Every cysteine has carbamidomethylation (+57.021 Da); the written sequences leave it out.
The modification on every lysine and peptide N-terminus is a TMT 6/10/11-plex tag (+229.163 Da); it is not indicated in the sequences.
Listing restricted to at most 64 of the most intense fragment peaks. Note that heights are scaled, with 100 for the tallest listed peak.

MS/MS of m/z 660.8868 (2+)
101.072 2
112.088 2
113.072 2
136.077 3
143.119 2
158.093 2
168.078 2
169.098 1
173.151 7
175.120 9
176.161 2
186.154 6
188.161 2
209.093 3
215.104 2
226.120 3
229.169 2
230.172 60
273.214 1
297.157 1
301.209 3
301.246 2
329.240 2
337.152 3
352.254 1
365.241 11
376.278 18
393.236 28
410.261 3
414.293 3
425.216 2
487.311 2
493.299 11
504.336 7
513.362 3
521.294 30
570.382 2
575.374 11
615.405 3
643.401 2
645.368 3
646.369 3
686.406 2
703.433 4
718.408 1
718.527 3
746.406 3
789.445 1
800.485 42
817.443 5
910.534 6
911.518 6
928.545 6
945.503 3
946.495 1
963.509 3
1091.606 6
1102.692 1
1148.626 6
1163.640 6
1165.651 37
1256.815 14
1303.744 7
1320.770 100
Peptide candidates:
- YQPQAQK	0.99
Mods: only the fixed ones
Molecular formula: C54[13C]8H99N13[15N]2O16
Monoisotopic mass: 1319.7603 Da
Precursor error: -1.0 ppm
Intensity explained: 68%
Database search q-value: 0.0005
Protein: ABC-type transporter, periplasmic component: FeTfamily (H16_A0759, Q0KDL4)
Protein's organism: Cupriavidus necator
Order not fixed by the main ion series: none
Fragment annotation:
101.072 2 Imm-Q
112.088 2 ?
113.072 2 ?
136.077 3 Imm-Y
143.119 2 ?
158.093 2 ?
168.078 2 ?
169.098 1 ?
173.151 7 ?
175.120 9 ?
176.161 2 ?
186.154 6 ?
188.161 2 ?
209.093 3 ?
215.104 2 ?
226.120 3 ?
229.169 2 ?
230.172 60 whole tag
273.214 1 ?
297.157 1 int(PQA)
301.209 3 ?
301.246 2 ?
329.240 2 ?
337.152 3 ?
352.254 1 ?
365.241 11 a1
376.278 18 y1
393.236 28 b1
410.261 3 ?
414.293 3 ?
425.216 2 int(QPQA)
487.311 2 y2-NH3
493.299 11 a2
504.336 7 y2
513.362 3 ?
521.294 30 b2
570.382 2 ?
575.374 11 y3
615.405 3 ?
643.401 2 ?
645.368 3 ?
646.369 3 ?
686.406 2 y4-NH3
703.433 4 y4
718.408 1 a4
718.527 3 ?
746.406 3 b4
789.445 1 a5
800.485 42 y5
817.443 5 b5
910.534 6 ?
911.518 6 y6-NH3
928.545 6 y6
945.503 3 b6
946.495 1 ?
963.509 3 ?
1091.606 6 ?
1102.692 1 ?
1148.626 6 ?
1163.640 6 ?
1165.651 37 ?
1256.815 14 ?
1303.744 7 ?
1320.770 100 p

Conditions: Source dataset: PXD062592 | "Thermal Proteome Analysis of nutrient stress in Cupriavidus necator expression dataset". Sample from Cupriavidus necator H16. Experimental condition: strain: H16; material: cells. Peptides were produced with trypsin as the protease. The mass spectrometer was Q Exactive. Fragment m/z values are singly charged equivalents where a charge could be assigned, and as recorded otherwise.